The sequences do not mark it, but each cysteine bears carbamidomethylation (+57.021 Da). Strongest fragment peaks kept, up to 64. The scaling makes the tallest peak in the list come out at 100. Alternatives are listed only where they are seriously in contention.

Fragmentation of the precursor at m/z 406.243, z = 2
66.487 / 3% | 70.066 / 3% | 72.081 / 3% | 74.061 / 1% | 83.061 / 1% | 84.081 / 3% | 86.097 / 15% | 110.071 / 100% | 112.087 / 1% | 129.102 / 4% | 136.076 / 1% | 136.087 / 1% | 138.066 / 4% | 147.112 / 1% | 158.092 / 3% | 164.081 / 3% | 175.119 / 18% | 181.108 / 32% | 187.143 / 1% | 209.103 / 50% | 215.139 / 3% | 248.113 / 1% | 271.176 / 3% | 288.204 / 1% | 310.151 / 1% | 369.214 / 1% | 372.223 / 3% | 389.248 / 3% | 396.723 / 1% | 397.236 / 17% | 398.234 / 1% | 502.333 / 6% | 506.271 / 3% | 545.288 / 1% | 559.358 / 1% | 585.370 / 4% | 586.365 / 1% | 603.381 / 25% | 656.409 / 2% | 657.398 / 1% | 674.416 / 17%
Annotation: 110.071 = immonium H, 209.103 = b2, 181.108 = a2, 603.381 = y5, 175.119 = y1, 397.236 = parent-18^2, 674.416 = y6, 86.097 = immonium L/I, 502.333 = y4, 585.370 = y5-18, 158.092 = y1-17, 389.248 = y3, 215.139 = int TL, 506.271 = b5-18, 372.223 = y3-17, 271.176 = y2-17, 656.409 = y6-18, 288.204 = y2, 310.151 = b3, 112.087 = immonium R-17, 657.398 = y6-17, 187.143 = int TL-28, 74.061 = immonium T
Ranked matches:
1. HATLTIR (firm)
Mods: none
Elemental formula: C35H62N12O10
Calculated mass: 810.4712 Da
Matched intensity: 90%
Precursor neutral mass: 810.471 Da

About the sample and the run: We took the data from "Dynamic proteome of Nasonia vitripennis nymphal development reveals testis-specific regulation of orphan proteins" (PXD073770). Sample from Nasonia vitripennis. The digest was prepared with trypsin. MS/MS acquired on Q Exactive HF.